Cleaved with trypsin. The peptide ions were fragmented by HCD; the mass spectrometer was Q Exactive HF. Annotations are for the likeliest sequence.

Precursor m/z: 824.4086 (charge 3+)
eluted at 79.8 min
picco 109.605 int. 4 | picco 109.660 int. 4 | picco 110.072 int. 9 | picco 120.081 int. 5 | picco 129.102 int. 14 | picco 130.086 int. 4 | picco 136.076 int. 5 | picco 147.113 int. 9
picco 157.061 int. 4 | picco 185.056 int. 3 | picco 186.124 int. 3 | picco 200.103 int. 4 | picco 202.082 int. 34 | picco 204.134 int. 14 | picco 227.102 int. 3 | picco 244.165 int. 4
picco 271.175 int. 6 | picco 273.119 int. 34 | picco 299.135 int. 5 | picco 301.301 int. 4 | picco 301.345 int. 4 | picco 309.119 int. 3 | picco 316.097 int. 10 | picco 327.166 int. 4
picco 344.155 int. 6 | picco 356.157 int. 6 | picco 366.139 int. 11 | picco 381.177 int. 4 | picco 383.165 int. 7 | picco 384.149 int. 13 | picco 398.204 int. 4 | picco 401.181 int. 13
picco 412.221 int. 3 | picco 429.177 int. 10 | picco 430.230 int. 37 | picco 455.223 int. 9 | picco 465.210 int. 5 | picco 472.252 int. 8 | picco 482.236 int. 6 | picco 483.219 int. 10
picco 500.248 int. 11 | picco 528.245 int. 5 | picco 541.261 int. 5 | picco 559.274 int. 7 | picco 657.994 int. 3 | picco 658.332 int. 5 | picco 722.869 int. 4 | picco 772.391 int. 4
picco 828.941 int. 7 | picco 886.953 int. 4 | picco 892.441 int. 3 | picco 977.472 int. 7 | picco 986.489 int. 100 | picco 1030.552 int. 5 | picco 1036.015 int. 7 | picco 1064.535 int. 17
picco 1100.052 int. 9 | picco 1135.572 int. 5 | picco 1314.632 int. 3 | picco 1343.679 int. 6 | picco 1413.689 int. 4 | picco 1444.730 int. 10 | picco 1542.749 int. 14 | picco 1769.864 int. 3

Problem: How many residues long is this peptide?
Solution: It contains 24 residues.

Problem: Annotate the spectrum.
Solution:
129.102	y1-H2O
130.086	y1-NH3
147.113	y1
185.056	b2-NH3
186.124	y2-H2O
200.103	internal AAG
202.082	b2
204.134	y2
227.102	internal EP
273.119	b3
316.097	internal PCD
344.155	b4
383.165	b5-H2O
384.149	b5-NH3
401.181	b5
412.221	y4-H2O
429.177	internal PCDL
430.230	y4
472.252	a6
482.236	b6-H2O
483.219	b6-NH3
500.248	b6
528.245	internal PCDLV
541.261	y5-H2O
559.274	y5
722.869	y13²⁺
828.941	y15²⁺
986.489	y18²⁺
1036.015	y19²⁺
1064.535	y20²⁺
1100.052	y21²⁺
1135.572	y22²⁺
1343.679	y12
1444.730	y13

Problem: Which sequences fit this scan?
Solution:
1. SNAAGVPCDLVTGEERLTVEPEGK (confident, 99%)